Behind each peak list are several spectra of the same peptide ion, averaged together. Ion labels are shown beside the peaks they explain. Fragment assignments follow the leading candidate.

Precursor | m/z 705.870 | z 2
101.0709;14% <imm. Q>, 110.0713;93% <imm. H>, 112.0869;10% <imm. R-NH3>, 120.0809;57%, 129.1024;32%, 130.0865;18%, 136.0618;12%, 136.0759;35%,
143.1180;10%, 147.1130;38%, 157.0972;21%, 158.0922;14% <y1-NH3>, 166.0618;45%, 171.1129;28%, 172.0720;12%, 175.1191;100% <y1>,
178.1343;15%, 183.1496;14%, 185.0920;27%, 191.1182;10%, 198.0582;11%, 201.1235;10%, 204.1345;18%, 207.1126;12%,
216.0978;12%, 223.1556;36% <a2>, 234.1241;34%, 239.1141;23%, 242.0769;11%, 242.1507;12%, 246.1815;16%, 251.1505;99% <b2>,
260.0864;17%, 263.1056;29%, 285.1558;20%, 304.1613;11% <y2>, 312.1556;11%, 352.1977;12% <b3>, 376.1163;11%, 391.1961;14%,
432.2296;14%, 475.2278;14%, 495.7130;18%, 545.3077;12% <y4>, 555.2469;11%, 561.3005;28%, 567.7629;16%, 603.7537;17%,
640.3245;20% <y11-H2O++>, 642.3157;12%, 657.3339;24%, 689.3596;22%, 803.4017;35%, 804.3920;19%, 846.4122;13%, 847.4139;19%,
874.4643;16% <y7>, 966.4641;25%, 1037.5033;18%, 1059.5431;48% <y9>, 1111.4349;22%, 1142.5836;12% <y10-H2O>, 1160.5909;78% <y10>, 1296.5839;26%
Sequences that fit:
- LHTGQSLEQIER (very strong)
Molecular formula: C59H99N19O21 | Calculated mass: 1409.7263 Da | Bond coverage: 6 of 11 | Protein: ATP-dependent Clp protease proteolytic subunit (clpP, P0A6G7) | Residues: 169-180

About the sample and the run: The sample analysed here came from Escherichia coli. For these spectra the fragmentation method was HCD.